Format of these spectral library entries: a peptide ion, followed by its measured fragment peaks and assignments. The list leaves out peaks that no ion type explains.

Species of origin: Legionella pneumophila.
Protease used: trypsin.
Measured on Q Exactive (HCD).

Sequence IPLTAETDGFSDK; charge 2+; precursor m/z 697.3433
<pre>
(120.081,18) = immonium F
(129.102,19) = y1-18
(130.086,7) = y1-17
(147.113,15) = y1
(173.092,4) = int TA
(183.149,98) = a2
(187.144,6) = int LT-28
(207.113,5) = int FS-28
(211.144,98) = b2
(215.139,11) = int LT
(235.107,4) = int FS
(262.140,9) = y2
(294.181,10) = int PLT-18
(312.191,22) = int PLT
(324.228,10) = b3
(349.171,15) = y3
(383.228,8) = int PLTA
(407.265,4) = b4-18
(425.275,8) = b4
(479.213,24) = y4-17
(496.240,4) = y4
(512.271,9) = int PLTAE
(553.262,29) = y5
(631.799,23) = y12-18^2+
(640.804,45) = y12^2+
(668.289,11) = y6
(769.336,27) = y7
(880.370,5) = y8-18
(898.378,31) = y8
(969.416,47) = y9
(1052.446,6) = y10-18
(1070.464,100) = y10
(1165.537,5) = y11-18
(1183.548,50) = y11
(1280.599,20) = y12
</pre>
Reliability: very strong

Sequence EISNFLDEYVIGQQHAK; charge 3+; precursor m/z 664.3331
<pre>
(101.071,4) = immonium Q
(102.055,9) = a1
(110.072,6) = immonium H
(120.081,28) = immonium F
(129.102,9) = y1-18
(130.086,5) = y1-17
(136.076,35) = immonium Y
(147.113,10) = y1
(201.123,7) = y2-17
(202.082,39) = int SN
(209.103,4) = int HA
(215.139,100) = a2
(218.150,8) = y2
(225.123,16) = b2-18
(229.118,8) = int LD
(233.165,8) = int FL-28
(234.124,5) = int NF-28
(243.134,14) = b2
(245.077,13) = int DE
(261.160,5) = int FL
(262.118,6) = int NF
(263.139,7) = int YV
(275.102,4) = int EY-18
(293.112,4) = int EY
(312.155,13) = b3-18
(334.677,5) = y6^2+
(349.150,21) = int SNF
(355.208,16) = y3
(358.160,9) = int LDE
(376.186,7) = int FLD
(391.219,7) = y7^2+
(408.140,16) = int DEY
(426.198,8) = b4-18
(451.205,4) = int GQQH
(462.235,4) = int ISNF
(483.267,8) = y4
(507.209,8) = int DEYV
(521.224,5) = int LDEY
(573.267,17) = b5-18
(611.325,6) = y5
(644.320,11) = y11^2+
(651.318,4) = y6-17
(668.347,90) = y6
(700.863,11) = y12^2+
(774.396,6) = y13^2+
(781.431,77) = y7
(874.933,7) = y15^2+
(880.500,32) = y8
(1043.562,20) = y9
(1172.605,9) = y10
(1287.633,17) = y11
(1400.720,4) = y12
</pre>
Reliability: very strong